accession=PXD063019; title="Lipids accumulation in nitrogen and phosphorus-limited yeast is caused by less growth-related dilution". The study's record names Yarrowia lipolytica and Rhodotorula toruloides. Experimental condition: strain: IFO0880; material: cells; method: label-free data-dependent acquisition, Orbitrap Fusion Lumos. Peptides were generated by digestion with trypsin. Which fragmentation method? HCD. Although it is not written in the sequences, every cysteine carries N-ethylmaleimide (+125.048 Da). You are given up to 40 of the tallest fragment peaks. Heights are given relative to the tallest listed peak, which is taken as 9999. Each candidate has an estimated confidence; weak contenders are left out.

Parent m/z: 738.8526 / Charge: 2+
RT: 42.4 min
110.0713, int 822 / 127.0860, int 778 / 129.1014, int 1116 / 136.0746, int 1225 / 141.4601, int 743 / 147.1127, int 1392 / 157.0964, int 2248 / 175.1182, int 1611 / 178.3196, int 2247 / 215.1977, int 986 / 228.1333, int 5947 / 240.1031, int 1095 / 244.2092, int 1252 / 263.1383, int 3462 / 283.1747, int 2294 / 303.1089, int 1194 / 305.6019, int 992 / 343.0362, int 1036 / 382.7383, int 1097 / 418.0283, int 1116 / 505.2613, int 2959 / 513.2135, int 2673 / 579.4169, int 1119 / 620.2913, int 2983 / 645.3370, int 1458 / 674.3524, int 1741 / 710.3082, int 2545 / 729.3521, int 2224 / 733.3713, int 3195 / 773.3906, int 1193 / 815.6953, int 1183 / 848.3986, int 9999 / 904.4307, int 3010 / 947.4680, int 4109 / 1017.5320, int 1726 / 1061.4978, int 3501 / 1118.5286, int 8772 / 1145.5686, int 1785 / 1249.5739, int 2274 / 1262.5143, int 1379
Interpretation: VGAMGNVDIDTQEK
Estimated probability: 99%
Modifications: none
Share of listed intensity explained: 55%
Bond coverage: 10 of 13
Precursor neutral mass: 1475.691 Da
Order taken from the database: V1-G2, T11-E13
Fragment annotation: 129.1014 (a2), 147.1127 (y1), 157.0964 (b2), 228.1333 (b3), 505.2613 (y4), 513.2135 (b6-NH3), 620.2913 (y5), 733.3713 (y6), 848.3986 (y7), 947.4680 (y8), 1061.4978 (y9), 1118.5286 (y10), 1249.5739 (y11)